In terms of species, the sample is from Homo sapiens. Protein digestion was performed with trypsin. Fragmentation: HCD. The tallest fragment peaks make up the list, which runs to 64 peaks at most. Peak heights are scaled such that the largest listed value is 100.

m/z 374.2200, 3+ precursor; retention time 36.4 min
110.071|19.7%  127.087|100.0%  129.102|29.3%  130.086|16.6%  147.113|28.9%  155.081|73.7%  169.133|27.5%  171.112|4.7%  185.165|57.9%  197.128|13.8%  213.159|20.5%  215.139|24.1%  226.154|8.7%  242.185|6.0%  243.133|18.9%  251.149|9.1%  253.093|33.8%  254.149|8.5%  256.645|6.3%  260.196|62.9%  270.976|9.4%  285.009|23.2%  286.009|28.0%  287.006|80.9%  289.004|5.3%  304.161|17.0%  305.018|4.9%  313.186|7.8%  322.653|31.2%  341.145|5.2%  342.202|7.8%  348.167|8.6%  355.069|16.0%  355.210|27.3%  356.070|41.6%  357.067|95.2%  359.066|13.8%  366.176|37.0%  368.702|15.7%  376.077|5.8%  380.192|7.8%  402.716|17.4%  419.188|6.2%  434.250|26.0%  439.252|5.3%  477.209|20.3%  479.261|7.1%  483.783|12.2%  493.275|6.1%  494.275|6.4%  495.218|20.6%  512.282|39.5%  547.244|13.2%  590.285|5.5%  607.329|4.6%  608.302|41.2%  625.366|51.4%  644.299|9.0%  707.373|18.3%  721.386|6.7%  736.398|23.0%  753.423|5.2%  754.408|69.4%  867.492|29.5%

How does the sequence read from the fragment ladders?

Converting the precursor at m/z 374.2200 (3+) to neutral mass gives 1119.638 Da.

Take water plus a proton (19.018) as the start and read the y series from the C-terminus:
y1 147.113: +128.095 = K
y2 260.196: +113.083 = L/I
y4 512.282: +252.086 = a gap (could be D + H, in either order)
y5 625.366: +113.084 = L/I
y6 754.408: +129.042 = a gap consistent with E
y7 867.492: +113.084 = L/I
Gap from the last y ion to MH+: 253.15 = a gap (could be P + R, in either order)

b series, read from the N-terminus, starting from a proton (1.007):
b2 155.081: +154.074 = a gap (could be G + P, in either order)
b3 254.149: +99.068 = V

Partial sequence: (154.074 Da)VL(129.042 Da)L(252.086 Da)LK. Any L could be I.

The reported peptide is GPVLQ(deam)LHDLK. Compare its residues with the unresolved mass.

154.074: GP, 154.074 by calculation
129.042: Q(deam), 129.043 by calculation
252.086: HD, 252.086 by calculation
Whole peptide: calculated 1119.629 Da, measured 1119.638.

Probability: 90%
Interpreted peaks: 110.071 [imm. H]; 127.087 [a(2)]; 129.102 [y(1)-H2O]; 130.086 [y(1)-NH3]; 147.113 [y(1)]; 155.081 [b(2)]; 169.133 [PV-CO internal]; 185.165 [VL-CO internal]; 197.128 [PV internal]; 213.159 [VL internal]; 215.139 [LQ(deam)-CO internal]; 226.154 [a(3)]; 242.185 [y(2)-H2O]; 243.133 [LQ(deam) internal]; 251.149 [LH internal]; 253.093 [HD internal]; 254.149 [b(3)]; 256.645 [y(4)²⁺]; 260.196 [y(2)]; 313.186 [y(5)²⁺]; 342.202 [VLQ(deam) internal]; 355.210 [y(9)³⁺]; 366.176 [LHD internal]; 368.702 [y(6)-H2O²⁺]; 380.192 [Q(deam)LH internal]; 434.250 [y(7)²⁺]; 439.252 [PVLQ(deam) internal]; 479.261 [LHDL internal]; 483.783 [y(8)²⁺]; 493.275 [LQ(deam)LH internal]; 494.275 [y(4)-H2O]; 495.218 [Q(deam)LHD internal]; 512.282 [y(4)]; 625.366 [y(5)]; 736.398 [y(6)-H2O]; 754.408 [y(6)]; 867.492 [y(7)]